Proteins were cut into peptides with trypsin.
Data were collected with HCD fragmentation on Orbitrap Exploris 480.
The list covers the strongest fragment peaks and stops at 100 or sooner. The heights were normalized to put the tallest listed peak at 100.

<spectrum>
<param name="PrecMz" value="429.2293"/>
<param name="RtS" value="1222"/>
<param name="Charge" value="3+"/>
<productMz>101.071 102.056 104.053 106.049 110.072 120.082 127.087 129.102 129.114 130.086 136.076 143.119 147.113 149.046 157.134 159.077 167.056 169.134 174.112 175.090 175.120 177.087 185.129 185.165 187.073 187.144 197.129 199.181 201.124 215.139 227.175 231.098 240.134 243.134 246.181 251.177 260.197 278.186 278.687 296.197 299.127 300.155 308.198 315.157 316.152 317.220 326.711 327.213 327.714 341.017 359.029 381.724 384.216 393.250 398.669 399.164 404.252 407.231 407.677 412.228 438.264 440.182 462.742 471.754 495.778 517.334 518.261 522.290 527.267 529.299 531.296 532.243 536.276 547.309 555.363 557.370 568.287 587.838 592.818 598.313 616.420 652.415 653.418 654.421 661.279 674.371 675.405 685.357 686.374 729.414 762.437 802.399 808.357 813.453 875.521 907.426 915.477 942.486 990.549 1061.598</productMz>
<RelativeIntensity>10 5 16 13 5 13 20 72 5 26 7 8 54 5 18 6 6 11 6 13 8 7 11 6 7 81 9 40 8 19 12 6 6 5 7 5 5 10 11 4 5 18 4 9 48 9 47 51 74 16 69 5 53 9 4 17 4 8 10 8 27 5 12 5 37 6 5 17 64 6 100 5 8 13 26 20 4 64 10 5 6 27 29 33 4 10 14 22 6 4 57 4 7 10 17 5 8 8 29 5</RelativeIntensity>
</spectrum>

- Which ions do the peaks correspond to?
  * 147.113 = y1 +K
* 246.181 = y2 +V
* 393.250 = y3 +F
* 197.129 = y3 2+
* 522.290 = y4 +E
* 685.357 = y5 +Y
* 813.453 = y6 +K
* 407.231 = y6 2+
* 942.486 = y7 +E
* 471.754 = y7 2+
* 536.276 = y8 2+ +E
* 592.818 = y9 2+ +L
* 215.139 = b2 +TL
* 129.102 = y1-H2O
* 130.086 = y1-NH3
* 462.742 = y7-H2O 2+
* 527.267 = y8-H2O 2+
* 187.144 = a2
* 440.182 = internal YEF
* 102.056 = imm. E
* 120.082 = imm. F
* 136.076 = imm. Y

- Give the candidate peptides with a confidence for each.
  TLEEKYEFVK, 99%
Looks chimeric with: ILADLSKTEGIK/3 at m/z 429.92, with b2 227.175, y2 260.197, y3 317.220, y5 547.309, y6 675.405, y7 762.437, y8 875.521, y9 990.549